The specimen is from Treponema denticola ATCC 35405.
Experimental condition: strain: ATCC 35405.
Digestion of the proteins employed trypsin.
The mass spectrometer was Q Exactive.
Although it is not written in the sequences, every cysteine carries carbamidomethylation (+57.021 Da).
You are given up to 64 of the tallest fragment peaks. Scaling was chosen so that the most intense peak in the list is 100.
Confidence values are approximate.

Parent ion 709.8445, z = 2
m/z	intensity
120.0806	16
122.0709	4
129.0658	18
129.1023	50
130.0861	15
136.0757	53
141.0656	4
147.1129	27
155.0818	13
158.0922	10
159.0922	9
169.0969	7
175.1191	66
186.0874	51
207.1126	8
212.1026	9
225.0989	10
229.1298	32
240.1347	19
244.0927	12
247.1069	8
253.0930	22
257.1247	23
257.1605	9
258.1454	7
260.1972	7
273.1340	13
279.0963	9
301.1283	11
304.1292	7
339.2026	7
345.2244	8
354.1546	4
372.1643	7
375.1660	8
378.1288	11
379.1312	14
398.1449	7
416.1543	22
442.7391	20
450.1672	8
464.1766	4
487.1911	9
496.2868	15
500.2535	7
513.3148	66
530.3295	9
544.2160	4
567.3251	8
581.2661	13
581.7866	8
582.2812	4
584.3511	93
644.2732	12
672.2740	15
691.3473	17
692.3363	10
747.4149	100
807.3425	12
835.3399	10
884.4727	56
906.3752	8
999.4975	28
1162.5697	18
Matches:
#1 GAGAYN[Deamidated]HYAPAAVR (0.99)
Modified residues: deamidation on N6
Formula: C63H91N19O19
Calculated mass: 1417.6739 Da
Mass error: +0.4 ppm
Matched intensity: 73%
Bonds covered: 10 of 13
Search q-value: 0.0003
Neutral mass: 1417.674 Da
Residues whose order the peaks leave open: G1-A2, P10-A11, A12-V13
Marked peaks:
ion	m/z
b2+	129.0658
Y immonium	136.0757
a3+	158.0922
internal AP	169.0969
y1+	175.1191
b3+	186.0874
internal N[Deamidated]H-CO	225.0989
a4+	229.1298
internal APA	240.1347
internal N[Deamidated]H	253.0930
b4+	257.1247
y2-NH3+	257.1605
internal HY-CO	273.1340
internal YN[Deamidated]	279.0963
internal HY	301.1283
internal PAAV	339.2026
y3+	345.2244
internal HYA	372.1643
internal YN[Deamidated]H	416.1543
y8++	442.7391
internal AYN[Deamidated]H	487.1911
y5-NH3+	496.2868
y9++	500.2535
y5+	513.3148
y6-NH3+	567.3251
y10++	581.7866
y6+	584.3511
b7+	672.2740
y7+	747.4149
a8+	807.3425
b8+	835.3399
y8+	884.4727
b9+	906.3752
y9+	999.4975
y10+	1162.5697